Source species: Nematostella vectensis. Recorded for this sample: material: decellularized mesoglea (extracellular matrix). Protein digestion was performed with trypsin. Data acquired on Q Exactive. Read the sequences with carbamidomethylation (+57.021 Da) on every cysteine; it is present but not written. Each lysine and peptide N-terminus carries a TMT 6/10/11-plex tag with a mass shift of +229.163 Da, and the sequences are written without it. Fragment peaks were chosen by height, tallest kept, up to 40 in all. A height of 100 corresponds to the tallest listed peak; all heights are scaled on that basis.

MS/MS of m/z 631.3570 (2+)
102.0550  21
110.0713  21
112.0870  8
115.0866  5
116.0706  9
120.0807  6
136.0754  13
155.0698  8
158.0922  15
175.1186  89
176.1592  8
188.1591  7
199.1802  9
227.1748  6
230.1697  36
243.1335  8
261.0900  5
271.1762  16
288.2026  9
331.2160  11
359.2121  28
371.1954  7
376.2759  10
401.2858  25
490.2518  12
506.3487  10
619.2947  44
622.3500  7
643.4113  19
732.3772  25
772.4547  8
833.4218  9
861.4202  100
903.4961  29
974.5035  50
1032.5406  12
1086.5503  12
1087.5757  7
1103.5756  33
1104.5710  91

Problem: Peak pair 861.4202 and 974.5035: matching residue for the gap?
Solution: Measured gap 113.0833 versus residue mass 113.0841: a match to leucine or isoleucine (L/I).

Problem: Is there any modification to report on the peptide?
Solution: No.

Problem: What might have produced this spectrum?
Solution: EMELELIR, 99%

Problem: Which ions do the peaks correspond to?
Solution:
102.0550  immonium E
112.0870  immonium R-NH3
158.0922  y1-NH3+
175.1186  y1+
199.1802  internal-LI-CO
227.1748  internal-LI
230.1697  intact tag
243.1335  internal-EL
261.0900  internal-ME
271.1762  y2-NH3+
288.2026  y2+
331.2160  a1+
359.2121  b1+
401.2858  y3+
490.2518  b2+
619.2947  b3+
622.3500  parent-H2O++
643.4113  y5+
732.3772  b4+
772.4547  y6+
833.4218  a5+
861.4202  b5+
903.4961  y7+
974.5035  b6+

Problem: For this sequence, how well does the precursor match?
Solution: The computed m/z is 631.3548; the error is therefore +3.5 ppm.